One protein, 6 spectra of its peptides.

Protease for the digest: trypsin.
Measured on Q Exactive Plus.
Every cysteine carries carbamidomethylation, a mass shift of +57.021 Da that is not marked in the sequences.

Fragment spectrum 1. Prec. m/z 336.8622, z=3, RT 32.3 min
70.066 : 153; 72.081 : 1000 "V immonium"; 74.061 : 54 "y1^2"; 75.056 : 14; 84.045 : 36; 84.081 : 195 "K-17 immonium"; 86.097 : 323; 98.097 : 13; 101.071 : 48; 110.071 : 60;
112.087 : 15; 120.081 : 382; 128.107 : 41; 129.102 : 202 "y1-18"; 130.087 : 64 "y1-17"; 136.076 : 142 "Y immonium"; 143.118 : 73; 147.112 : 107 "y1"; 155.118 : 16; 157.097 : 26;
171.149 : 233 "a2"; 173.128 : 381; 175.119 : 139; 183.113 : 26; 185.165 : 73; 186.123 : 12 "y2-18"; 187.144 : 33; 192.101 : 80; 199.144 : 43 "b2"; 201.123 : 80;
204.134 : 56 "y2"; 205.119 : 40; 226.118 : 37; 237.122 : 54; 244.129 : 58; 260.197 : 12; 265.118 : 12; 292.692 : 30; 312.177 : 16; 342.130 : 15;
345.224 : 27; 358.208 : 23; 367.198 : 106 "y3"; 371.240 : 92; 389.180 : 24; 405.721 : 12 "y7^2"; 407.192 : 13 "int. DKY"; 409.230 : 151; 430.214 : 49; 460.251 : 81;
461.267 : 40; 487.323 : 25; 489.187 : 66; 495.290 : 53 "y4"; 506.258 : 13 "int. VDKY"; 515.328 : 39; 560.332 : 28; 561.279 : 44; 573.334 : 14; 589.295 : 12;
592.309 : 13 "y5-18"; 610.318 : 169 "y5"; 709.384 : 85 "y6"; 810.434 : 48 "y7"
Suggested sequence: VVTVDKYGK (99%)

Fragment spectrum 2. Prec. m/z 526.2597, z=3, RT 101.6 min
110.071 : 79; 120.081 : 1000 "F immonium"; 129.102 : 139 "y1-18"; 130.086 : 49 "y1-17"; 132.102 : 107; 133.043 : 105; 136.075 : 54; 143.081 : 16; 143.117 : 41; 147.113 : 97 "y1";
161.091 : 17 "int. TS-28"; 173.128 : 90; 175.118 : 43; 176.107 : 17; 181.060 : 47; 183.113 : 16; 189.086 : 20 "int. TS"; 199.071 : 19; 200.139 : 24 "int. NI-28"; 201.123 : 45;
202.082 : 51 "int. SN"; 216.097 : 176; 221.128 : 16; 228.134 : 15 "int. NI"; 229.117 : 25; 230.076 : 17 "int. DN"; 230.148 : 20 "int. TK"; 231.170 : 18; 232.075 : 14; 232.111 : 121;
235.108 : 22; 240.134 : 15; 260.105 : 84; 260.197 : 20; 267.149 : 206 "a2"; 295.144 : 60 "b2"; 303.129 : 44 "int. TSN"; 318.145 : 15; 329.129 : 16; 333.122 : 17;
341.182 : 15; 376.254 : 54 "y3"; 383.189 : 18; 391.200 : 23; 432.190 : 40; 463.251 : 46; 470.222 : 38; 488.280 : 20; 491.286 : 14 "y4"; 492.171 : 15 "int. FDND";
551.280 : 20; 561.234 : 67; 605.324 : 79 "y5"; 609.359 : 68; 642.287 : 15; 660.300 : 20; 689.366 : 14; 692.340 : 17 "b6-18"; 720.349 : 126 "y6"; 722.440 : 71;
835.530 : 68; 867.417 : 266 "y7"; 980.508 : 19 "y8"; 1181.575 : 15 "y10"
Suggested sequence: FFTSNIFDNDTKK (99%)

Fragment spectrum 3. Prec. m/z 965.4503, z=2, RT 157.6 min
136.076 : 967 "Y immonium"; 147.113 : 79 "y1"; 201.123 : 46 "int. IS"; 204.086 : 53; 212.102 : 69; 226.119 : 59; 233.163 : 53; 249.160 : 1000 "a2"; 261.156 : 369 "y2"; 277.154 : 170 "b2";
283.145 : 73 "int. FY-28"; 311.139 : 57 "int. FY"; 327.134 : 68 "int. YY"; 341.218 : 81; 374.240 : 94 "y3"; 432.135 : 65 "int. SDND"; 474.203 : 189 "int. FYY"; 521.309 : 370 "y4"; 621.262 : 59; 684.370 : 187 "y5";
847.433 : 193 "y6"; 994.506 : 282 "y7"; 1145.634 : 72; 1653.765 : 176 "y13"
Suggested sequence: YISDNDDIFYYFINK (99%)

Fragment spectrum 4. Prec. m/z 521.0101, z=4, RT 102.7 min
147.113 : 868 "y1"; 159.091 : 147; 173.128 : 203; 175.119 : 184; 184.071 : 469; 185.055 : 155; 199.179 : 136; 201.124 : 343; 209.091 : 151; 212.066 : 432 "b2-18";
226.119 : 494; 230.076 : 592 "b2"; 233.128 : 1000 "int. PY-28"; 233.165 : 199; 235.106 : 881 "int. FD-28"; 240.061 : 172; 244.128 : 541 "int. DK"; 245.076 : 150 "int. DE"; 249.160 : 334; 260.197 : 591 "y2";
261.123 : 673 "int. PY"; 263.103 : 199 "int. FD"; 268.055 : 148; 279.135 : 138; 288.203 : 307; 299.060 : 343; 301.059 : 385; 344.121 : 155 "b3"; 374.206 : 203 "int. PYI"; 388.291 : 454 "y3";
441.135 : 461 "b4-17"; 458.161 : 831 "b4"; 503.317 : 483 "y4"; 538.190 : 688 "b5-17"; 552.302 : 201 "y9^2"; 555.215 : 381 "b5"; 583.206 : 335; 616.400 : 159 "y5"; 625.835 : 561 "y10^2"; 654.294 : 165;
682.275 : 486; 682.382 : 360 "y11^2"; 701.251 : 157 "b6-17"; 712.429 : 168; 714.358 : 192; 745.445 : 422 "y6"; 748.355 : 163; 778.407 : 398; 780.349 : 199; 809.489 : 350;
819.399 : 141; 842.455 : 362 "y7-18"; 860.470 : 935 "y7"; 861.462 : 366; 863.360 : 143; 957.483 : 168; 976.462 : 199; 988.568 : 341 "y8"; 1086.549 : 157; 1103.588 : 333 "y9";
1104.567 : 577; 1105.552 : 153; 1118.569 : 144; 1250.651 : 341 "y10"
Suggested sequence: NDNNPYIFDKDELDKLK (99%)

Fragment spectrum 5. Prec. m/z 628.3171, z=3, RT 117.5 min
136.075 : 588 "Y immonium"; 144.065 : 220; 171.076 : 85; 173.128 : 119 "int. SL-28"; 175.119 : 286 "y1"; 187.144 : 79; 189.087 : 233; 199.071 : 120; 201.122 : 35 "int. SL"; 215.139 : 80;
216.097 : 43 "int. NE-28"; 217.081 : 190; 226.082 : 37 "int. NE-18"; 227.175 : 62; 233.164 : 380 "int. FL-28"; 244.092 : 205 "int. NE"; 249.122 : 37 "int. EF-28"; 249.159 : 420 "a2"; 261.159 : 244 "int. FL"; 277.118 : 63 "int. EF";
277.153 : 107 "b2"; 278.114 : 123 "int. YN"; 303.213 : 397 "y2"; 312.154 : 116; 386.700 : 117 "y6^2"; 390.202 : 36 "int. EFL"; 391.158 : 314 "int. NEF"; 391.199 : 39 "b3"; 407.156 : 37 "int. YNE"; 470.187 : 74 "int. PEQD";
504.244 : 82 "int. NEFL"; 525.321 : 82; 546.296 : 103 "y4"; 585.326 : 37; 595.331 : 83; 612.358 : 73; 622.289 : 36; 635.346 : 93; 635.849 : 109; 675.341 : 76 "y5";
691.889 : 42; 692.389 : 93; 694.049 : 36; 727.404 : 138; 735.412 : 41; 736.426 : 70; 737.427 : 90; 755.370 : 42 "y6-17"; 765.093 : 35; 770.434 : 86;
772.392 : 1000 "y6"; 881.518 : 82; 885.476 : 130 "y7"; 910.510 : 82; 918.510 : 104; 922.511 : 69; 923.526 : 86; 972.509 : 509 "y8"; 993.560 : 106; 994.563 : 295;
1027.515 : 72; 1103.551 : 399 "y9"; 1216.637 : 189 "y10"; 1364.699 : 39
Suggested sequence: IYNEFLMSLPEQDKR (99%)

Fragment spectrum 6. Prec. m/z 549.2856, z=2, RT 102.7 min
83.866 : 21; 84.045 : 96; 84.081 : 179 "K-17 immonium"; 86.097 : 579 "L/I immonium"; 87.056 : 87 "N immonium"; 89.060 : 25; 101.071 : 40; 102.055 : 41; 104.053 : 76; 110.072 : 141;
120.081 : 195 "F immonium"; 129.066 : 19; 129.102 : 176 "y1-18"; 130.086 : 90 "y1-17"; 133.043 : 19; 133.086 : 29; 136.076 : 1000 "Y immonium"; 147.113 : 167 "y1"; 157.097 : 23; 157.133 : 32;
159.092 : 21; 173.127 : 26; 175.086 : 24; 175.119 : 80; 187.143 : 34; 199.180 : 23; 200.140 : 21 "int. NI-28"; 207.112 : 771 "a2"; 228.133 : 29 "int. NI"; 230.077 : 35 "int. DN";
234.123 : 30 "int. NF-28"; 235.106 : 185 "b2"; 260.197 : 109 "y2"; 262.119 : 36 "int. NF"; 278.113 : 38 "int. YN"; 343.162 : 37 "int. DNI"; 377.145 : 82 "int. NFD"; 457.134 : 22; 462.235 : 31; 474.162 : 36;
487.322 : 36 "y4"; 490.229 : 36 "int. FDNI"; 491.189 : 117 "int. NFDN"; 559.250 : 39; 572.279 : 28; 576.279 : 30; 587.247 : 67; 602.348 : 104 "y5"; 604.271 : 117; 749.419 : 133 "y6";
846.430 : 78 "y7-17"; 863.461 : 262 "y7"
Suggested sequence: AYNFDNIIK (99%)

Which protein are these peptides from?
Osmiophilic body protein G377 (PBANKA_1463000, A0A509B231).